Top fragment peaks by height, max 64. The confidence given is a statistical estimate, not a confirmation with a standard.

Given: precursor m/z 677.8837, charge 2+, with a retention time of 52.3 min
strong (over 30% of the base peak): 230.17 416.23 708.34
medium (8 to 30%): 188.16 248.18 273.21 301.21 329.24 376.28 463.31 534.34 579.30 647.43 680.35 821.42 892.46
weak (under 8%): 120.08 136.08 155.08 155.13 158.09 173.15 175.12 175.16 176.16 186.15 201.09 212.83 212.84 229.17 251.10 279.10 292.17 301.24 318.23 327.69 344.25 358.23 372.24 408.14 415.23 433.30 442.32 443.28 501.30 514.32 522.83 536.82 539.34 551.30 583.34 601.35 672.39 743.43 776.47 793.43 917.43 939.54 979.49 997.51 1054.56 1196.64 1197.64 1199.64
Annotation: 376.28 -> y1 +K[TMT6plex]; 463.31 -> y2 +S; 534.34 -> y3 +A; 647.43 -> y4 +I; 776.47 -> y5 +E; 939.54 -> y6 +Y; 1054.56 -> y7 +D; 301.21 -> b1 +[TMT6plex]-A; 416.23 -> b2 +D; 579.30 -> b3 +Y; 708.34 -> b4 +E; 821.42 -> b5 +I; 892.46 -> b6 +A; 979.49 -> b7 +S; 273.21 -> a1; 551.30 -> a3; 680.35 -> a4; 793.43 -> a5; 251.10 -> DY-CO internal; 279.10 -> DY internal; 408.14 -> DYE internal; 136.08 -> immonium Y; 230.17 -> tag ion
Rank 1: [TMT6plex]-ADYEIASK[TMT6plex]
Estimated confidence: 99%
Elemental formula: C55[13C]8H101N11[15N]2O19 | Cleavages seen: 7 of 7 | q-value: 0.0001 | Order taken from the database: none

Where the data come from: Species: Mus musculus. The proteins were cleaved with trypsin. The instrument was Q Exactive HF.